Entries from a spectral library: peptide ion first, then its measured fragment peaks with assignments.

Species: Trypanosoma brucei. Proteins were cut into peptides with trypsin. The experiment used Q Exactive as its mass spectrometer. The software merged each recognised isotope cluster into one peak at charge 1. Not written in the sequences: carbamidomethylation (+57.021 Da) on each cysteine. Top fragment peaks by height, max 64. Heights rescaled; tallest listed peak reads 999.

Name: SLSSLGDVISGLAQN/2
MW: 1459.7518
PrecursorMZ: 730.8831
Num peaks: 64
101.072 409 Imm-Q
102.056 160
110.072 133
120.081 482
129.103 391
130.065 129
130.086 144
133.061 569 y1
136.076 698
143.118 187
147.114 202
159.092 166
171.113 146
173.129 732 a2
175.119 601
183.076 142
199.181 334
200.104 999
201.124 719 b2
226.082 173
227.067 315
227.176 305
229.119 164
242.150 185 internal GLA
243.109 747 y2-H2O
243.134 184
244.093 614 y2-NH3
258.146 343 internal SLG
261.120 788 y2
270.145 214 b3-H2O
288.154 147 b3
315.130 302 y3-NH3
318.180 143
328.188 171 internal DVI
329.183 300 internal SGLA
332.158 330 y3
339.166 215
357.177 284 b4-H2O
442.266 118
452.251 127
454.228 188
457.242 259
470.257 141 b5-H2O
550.294 123
557.306 208
589.292 290 y6
635.352 752
642.315 142 b7-H2O
660.321 204 b7
704.368 258
723.362 182
741.383 255 b8-H2O
759.391 347 b8
775.405 387
792.427 165
822.413 168
872.463 136 b9
920.482 235
998.512 244 b11-H2O
1021.516 136
1046.467 164
1121.585 282
1159.549 150
1234.674 384
Match probability: 99%

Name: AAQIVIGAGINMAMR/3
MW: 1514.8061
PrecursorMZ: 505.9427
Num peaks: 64
101.072 251 Imm-Q
102.056 185
104.054 356 Imm-M
110.072 249
115.087 186 a2
116.071 145
120.081 999
129.066 106
129.103 492
130.066 257
130.087 168
131.118 297
136.076 949
143.082 295 b2
143.118 716
147.113 295
157.134 116
158.093 128 y1-NH3
159.092 203
160.043 170
161.092 158
171.113 153
175.119 889 y1
185.166 327
199.181 331
200.140 140
201.125 255
213.161 101
215.140 111
217.136 193
219.150 111
225.124 133
228.134 100
242.150 363 internal IGA
246.092 191
271.140 162 b3
288.203 102
330.048 272
377.196 201 y3
384.224 93 b4
401.689 115
402.245 99
418.995 484
432.258 129
508.242 93 y4
515.329 101
523.279 107
524.290 114
579.321 175
607.331 187
622.280 576 y5
633.298 125
636.368 150 b7-NH3
646.357 159
725.389 209
767.418 843
769.408 125
792.385 144 y7
838.464 121
878.442 111
920.440 252 y9
985.533 199
1214.685 148
1328.779 93
Match probability: 99%

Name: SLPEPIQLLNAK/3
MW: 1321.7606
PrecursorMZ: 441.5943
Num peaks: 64
101.071 84 Imm-Q
102.056 28 Imm-E
102.092 284
110.072 16
113.071 12
115.087 15
120.081 135
123.117 54
128.107 36
129.103 106 y1-H2O
130.065 11
130.087 42 y1-NH3
136.076 49
140.144 28
143.119 17
147.113 74 y1
159.092 13
173.129 999 a2
175.120 60
183.113 14 b2-H2O
183.150 183 internal LP-CO
184.170 45
197.129 15
199.108 236 internal PE-CO
199.181 43 internal LL-CO
201.124 170 b2
202.108 12
205.126 75
207.114 18
211.144 79 internal LP
218.150 89 y2
219.151 13 y2 13C
227.103 279 internal PE
227.175 15 internal LL
228.134 32 internal LN
228.171 21
242.151 18 internal IQ
280.167 13 b3-H2O
283.154 14
288.204 11
297.158 11
315.167 51 y3-NH3
324.157 163 internal PEP
332.193 136 y3
339.203 156 internal PIQ
341.219 20 internal LLN
367.196 42
401.288 32
409.246 31
426.571 11
427.220 19 b4
437.240 94 internal LPEP
445.278 216 y4
452.288 52 internal PIQL
454.268 12
514.373 15
524.276 18 b5
558.362 220 y5
565.297 19 internal PEPIQ
668.409 54
669.398 173 y6-NH3
686.421 200 y6
799.501 30 y7
896.558 411 y8
Match probability: 99%

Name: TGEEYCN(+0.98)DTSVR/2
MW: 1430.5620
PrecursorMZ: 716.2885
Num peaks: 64
101.072 24
102.056 116 Imm-E
110.072 25
129.102 102
131.082 51 a2
133.043 40 Imm-C(cam)
136.076 132 Imm-Y
147.113 41
158.093 40 y1-NH3
159.077 250 b2
175.119 235 y1
187.071 76 internal GE
214.155 21
235.144 49
241.082 43 internal EE-H2O
244.094 27
259.093 88 internal EE
263.138 47
265.119 21
270.109 39 b3-H2O
276.157 25
288.120 186 b3
316.114 78 internal GEE
327.203 76
399.149 48 b4-H2O
417.161 92 b4
446.273 39
462.267 194 y4
536.719 42
551.270 20
551.353 49
567.328 23
577.294 221 y5
582.539 25
584.706 27
585.995 53
590.271 43
593.174 35
594.119 94
603.391 77
609.443 86
628.305 210
636.857 47
638.889 120
652.715 93
652.940 49
654.520 48
657.080 85
677.619 104
688.340 102
692.320 387 y6
697.382 98
706.358 29
708.405 999
798.278 30
835.331 20 y7-NH3
843.442 86
844.441 106
852.353 567 y7
944.478 22
1015.414 432 y8
1126.434 22
1144.454 165 y9
1188.571 23
Match probability: 99%